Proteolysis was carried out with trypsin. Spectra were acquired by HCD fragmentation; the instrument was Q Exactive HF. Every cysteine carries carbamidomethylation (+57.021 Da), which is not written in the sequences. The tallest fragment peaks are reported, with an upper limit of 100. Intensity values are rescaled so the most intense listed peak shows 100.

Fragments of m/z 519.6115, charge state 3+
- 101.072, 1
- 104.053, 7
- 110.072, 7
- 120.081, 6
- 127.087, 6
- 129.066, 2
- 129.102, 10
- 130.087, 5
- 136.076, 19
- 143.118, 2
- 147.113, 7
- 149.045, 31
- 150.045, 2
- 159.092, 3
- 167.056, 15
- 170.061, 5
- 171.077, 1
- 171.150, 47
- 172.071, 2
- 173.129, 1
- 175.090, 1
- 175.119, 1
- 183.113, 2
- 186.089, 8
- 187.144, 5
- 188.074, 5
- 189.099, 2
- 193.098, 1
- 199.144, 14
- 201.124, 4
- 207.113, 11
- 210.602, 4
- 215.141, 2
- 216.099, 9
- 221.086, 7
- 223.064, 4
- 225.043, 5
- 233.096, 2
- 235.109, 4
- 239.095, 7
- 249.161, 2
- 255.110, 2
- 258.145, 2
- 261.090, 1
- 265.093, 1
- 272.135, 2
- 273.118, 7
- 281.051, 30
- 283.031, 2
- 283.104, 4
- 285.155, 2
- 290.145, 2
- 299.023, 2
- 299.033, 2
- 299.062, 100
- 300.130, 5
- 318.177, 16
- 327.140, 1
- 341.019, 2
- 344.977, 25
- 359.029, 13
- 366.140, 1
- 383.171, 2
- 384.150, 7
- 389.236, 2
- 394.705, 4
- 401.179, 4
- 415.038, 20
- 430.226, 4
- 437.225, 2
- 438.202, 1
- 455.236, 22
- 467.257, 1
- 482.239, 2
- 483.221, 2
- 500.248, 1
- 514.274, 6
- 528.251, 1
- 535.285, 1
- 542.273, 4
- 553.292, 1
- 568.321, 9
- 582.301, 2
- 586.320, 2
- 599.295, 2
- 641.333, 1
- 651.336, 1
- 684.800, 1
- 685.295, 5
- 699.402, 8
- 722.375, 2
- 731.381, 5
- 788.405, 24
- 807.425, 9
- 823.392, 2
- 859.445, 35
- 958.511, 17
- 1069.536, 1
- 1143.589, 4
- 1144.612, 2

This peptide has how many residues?
16 amino acid residues.

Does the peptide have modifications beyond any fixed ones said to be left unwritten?
Modifications to report: none.

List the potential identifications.
* VVTNGQVAGYIHGGGK, firm

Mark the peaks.
imm. Q 101.07, imm. H 110.07, y1-H2O+ 129.10, y1-NH3+ 130.09, imm. Y 136.08, y1+ 147.11, a2+ 171.15, int(GGG) 172.07, b2+ 199.14, int(TNG-H2O) 255.11, int(TNG) 273.12, int(GQV) 285.16, int(NGQ) 300.13, y4+ 318.18, y8++ 394.71, int(TNGQ) 401.18, y9++ 430.23, y5+ 455.24, y6+ 568.32, y7+ 731.38, y8+ 788.41, y9+ 859.45, y10+ 958.51, y11-NH3+ 1069.54, y12+ 1143.59

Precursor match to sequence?
The error is +1.3 ppm relative to the theoretical m/z of 519.6108.

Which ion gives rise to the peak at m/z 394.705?
The ion at m/z 394.705 is y8++, corresponding to the last 8 residues (GYIHGGGK), charge 2+.